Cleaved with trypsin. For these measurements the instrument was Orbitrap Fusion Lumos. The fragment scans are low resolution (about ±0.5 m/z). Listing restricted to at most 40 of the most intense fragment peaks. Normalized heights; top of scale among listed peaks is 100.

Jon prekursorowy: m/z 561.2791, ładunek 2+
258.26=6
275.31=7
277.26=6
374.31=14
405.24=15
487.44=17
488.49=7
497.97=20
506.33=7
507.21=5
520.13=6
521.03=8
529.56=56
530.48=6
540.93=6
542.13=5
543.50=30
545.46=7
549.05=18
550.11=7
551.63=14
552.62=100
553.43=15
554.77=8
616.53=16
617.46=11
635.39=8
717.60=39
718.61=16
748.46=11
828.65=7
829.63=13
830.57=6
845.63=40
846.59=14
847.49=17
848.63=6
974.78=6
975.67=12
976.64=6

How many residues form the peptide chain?
The peptide is 9 residues long.

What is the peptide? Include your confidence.
M(ox)EQTELVQK, 0.99

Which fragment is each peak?
258.26 = y2-NH3; 275.31 = y2; 277.26 = b2; 374.31 = y3; 405.24 = b3; 487.44 = y4; 506.33 = b4; 552.62 = parent-H2O(2+); 616.53 = y5; 635.39 = b5; 717.60 = y6; 718.61 = y6+i; 748.46 = b6; 828.65 = y7-NH3; 845.63 = y7; 846.59 = y7+i; 847.49 = b7; 848.63 = b7+i; 974.78 = y8; 975.67 = b8; 976.64 = b8+i